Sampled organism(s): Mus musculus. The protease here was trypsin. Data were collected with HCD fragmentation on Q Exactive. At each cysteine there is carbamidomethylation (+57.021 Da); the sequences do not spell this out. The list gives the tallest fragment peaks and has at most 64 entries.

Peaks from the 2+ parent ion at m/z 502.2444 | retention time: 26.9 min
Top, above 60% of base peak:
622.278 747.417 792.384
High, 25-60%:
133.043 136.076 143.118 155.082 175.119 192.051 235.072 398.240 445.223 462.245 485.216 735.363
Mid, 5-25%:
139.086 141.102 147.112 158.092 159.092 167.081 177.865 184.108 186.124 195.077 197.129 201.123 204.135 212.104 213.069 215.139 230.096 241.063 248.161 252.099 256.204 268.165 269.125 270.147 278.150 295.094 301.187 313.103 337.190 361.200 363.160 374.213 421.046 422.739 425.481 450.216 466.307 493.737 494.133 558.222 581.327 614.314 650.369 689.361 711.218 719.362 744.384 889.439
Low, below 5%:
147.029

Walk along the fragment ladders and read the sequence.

Neutral mass 1002.474 Da (precursor m/z 502.2444, 2+).

From a start of water plus a proton (19.018), the y ions read from the C-terminal end:
y1 175.119: +156.101 = R
y2 361.200: +186.081 = W
y3 462.245: +101.045 = T
y4 622.278: +160.033 = C(+57.02)
y5 735.363: +113.085 = L/I
y6 792.384: +57.021 = G
y7 889.439: +97.055 = P
Interval from the last y ion to the full peptide (MH+): 114.04 = N

b ladder, read from the N-terminal end, beginning with a proton (1.007):
b2 212.104: +211.097 = a gap that fits N + P (order open)
b3 269.125: +57.021 = G

Matched peptide: NPGLCTWR. Calculated mass: 1002.471 Da. These steps cannot tell L from I.

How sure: almost certain
Fragment matches:
y6 792.38
y4 622.28
y7²⁺ 445.22
y5 735.36
y1 175.12
y3 462.25
int(PG) 155.08
imm. C(cam) 133.04
b2 212.10
b2-NH3 195.08
b3-NH3 252.10
y2 361.20
y1-NH3 158.09
a2 184.11
int(PGL) 268.17
b3 269.13
imm. W 159.09
y7 889.44